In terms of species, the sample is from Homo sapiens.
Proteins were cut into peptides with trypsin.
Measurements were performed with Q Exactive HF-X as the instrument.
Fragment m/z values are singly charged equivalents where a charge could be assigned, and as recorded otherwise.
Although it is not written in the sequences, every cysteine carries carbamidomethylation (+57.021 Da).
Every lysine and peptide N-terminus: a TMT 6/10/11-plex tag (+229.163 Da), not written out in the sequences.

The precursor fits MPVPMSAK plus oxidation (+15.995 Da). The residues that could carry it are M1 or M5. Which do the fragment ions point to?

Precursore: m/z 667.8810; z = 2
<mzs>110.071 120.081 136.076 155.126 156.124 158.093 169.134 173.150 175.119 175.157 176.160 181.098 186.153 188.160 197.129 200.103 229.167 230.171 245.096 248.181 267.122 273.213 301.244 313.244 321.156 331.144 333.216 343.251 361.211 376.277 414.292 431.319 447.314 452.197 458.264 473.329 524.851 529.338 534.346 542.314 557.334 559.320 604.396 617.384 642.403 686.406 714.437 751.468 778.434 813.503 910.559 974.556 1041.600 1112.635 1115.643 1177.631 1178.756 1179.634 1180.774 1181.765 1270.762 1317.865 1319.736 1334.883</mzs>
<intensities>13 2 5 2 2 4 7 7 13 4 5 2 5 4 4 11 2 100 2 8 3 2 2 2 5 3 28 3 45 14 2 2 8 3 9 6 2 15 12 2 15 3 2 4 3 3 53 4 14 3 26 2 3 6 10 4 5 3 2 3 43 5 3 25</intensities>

The modified site is M5, giving MPVPM(+15.99)SAK. There is a fit between b1 at 361.211, b3 at 557.334 and y5 at 778.434 and M5, and none between b1 at 361.211, b3 at 557.334 and y5 at 778.434 and M1.

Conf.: confident
Matched peaks: [(230.17, "whole tag"), (333.22, "a1"), (361.21, "b1"), (376.28, "y1"), (447.31, "y2"), (458.26, "b2"), (529.34, "a3"), (534.35, "y3"), (557.33, "b3"), (617.38, "y4-CH4SO"), (714.44, "y5-CH4SO"), (778.43, "y5"), (813.50, "y6-CH4SO"), (910.56, "y7-CH4SO"), (974.56, "y7")]